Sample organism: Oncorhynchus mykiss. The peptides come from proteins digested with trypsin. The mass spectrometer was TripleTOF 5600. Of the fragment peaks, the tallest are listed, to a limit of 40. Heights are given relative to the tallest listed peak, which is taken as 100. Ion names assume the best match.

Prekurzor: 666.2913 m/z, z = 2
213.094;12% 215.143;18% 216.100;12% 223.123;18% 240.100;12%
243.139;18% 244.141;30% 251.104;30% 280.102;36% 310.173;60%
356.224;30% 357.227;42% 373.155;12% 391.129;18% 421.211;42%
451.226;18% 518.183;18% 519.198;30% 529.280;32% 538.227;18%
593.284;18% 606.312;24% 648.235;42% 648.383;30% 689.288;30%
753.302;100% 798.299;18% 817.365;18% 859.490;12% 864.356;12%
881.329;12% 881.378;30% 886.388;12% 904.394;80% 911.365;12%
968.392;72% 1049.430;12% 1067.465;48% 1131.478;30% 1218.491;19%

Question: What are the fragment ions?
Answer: 357.227 [y3-CH4SO+]; 451.226 [b4+]; 529.280 [y5-CH4SO+]; 593.284 [y5+]; 753.302 [y6+]; 817.365 [y7-CH4SO+]; 864.356 [y7-NH3+]; 881.378 [y7+]; 911.365 [b8+]; 968.392 [y8+]; 1067.465 [y9-CH4SO+]; 1131.478 [y9+]; 1218.491 [y10+]

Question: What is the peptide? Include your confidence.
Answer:
* ISYSQC[Carbamidomethyl]GDVM[Oxidation]R (almost certain)

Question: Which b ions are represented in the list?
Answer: b4 and b8.

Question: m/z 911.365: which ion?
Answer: m/z 911.365 is b8+: the first 8 residues (ISYSQCGD), charge 1+.

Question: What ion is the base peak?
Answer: m/z 753.302: y6+, the last 6 residues (CGDVMR), charge 1+.